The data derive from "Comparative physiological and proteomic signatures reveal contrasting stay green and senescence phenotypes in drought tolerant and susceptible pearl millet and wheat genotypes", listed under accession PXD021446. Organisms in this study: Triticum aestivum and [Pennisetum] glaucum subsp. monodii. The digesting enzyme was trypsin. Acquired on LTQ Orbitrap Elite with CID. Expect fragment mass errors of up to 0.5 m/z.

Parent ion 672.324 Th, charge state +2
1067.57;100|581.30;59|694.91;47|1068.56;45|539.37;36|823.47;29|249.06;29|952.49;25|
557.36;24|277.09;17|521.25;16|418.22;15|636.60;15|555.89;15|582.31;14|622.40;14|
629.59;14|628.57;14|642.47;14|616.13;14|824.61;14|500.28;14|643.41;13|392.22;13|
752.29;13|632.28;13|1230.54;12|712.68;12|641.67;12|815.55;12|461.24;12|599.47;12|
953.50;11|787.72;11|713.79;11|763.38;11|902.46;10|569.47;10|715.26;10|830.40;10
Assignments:
1067.57  y9
581.30  y5
1068.56  y9 iso1
823.47  y7
249.06  a2
952.49  y8
277.09  b2
521.25  b4
418.22  y4
582.31  y5 iso1
824.61  y7 iso1
392.22  b3
632.28  b5-H2O
1230.54  y10
953.50  y8 iso1
763.38  b6
Candidate: LYDEELYEAAK, almost certain, 99%
Modified residues: none
Share of listed intensity explained: 53%
Order not shown by the fragments: E5-L6, E8-K11